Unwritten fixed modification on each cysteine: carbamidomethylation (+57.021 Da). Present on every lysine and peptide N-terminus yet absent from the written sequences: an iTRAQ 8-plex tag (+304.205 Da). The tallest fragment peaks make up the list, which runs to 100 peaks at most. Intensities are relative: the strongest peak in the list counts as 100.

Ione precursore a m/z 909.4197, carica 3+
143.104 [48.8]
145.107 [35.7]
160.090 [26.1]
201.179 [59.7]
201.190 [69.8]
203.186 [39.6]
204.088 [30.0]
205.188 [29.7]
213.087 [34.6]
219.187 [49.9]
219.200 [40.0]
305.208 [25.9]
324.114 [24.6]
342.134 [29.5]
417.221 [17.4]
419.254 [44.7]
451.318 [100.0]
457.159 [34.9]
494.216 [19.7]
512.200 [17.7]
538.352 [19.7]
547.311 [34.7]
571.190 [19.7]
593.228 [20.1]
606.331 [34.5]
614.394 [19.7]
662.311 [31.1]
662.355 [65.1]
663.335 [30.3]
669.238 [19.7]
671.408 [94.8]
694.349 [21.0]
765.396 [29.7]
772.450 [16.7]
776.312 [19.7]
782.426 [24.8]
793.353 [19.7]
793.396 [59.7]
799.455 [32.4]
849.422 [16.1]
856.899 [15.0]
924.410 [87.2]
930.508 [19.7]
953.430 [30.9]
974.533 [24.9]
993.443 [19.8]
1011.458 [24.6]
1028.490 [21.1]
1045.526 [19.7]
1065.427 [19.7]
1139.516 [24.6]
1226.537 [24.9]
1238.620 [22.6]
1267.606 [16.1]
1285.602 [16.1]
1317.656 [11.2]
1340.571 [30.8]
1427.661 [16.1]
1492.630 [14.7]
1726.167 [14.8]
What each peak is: {"y1 +K": 451.318, "y3 +GY": 671.408, "y4 +Q": 799.455, "y5 +M": 930.508, "y6 +D": 1045.526, "b1 +N": 419.254, "b2 +Q": 547.311, "b4 +DM": 793.396, "b5 +M": 924.410, "b6 +S": 1011.458, "b7 +Q": 1139.516, "b8 +S": 1226.537, "b10 +GG": 1340.571, "y4-NH3": 782.426, "y6-NH3": 1028.490, "b6-H2O": 993.443, "int. PDED": 457.159}
Sequences that fit: {"NQDMMSQSGGPDEDMQGYK": "99%"}
Modified residues: only the fixed ones
Molecular formula: C97[13C]14H176N30[15N]2O41S3
Calculated mass: 2725.2243 Da

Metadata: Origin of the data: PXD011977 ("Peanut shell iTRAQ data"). The sample under study is from Arachis hypogaea. Sample conditions: run type: fraction series; material: shell; extract: high-pH reversed-phase peptide fraction; itraq channels: mixed treatment conditions. Digestion protease: trypsin. For these measurements the instrument was TripleTOF 5600.